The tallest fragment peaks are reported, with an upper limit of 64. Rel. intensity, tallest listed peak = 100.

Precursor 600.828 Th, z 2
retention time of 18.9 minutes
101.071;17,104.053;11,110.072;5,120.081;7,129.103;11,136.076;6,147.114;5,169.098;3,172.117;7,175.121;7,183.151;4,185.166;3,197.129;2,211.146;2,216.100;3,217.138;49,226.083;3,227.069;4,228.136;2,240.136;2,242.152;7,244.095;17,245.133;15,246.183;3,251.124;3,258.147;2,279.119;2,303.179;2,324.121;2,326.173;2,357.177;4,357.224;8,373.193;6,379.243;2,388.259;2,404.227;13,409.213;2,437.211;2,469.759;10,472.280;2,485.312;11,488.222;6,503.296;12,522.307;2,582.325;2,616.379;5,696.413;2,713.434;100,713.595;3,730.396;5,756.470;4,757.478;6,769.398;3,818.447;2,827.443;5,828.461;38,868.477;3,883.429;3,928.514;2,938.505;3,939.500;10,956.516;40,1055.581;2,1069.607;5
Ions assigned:
175.121 y_1
303.179 y_2
404.227 y_3
503.296 y_4
616.379 y_5
713.434 y_6
357.224 y_6++
828.461 y_7
956.516 y_8
1069.607 y_9
245.133 b_2
373.193 b_3
488.222 b_4
696.413 y_6-NH3
938.505 y_8-H2O
939.500 y_8-NH3
469.759 y_8-H2O++
217.138 a_2
183.151 int PI-CO
211.146 int PI
216.100 int QD-CO
242.152 int LQ
244.095 int QD
326.173 int DPI
357.177 int LQD
101.071 Q immonium
104.053 M immonium
Peptide call: MLQDPIVTQR, 0.99
Monoisotopic mass: 1199.6332 Da

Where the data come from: The sample comes from Acididesulfobacillus acetoxydans. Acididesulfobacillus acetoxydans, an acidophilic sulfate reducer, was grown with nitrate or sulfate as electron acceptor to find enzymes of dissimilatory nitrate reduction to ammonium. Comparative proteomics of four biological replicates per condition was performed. Experimental condition: strain: DSM 29876; material: cells; medium: anoxic basal medium with glycerol and yeast extract; time: mid-exponential phase; treatment: nitrate as electron acceptor (20 mM nitrate). The digesting enzyme was trypsin. Spectra were acquired by HCD fragmentation; the instrument was Orbitrap Exploris 480.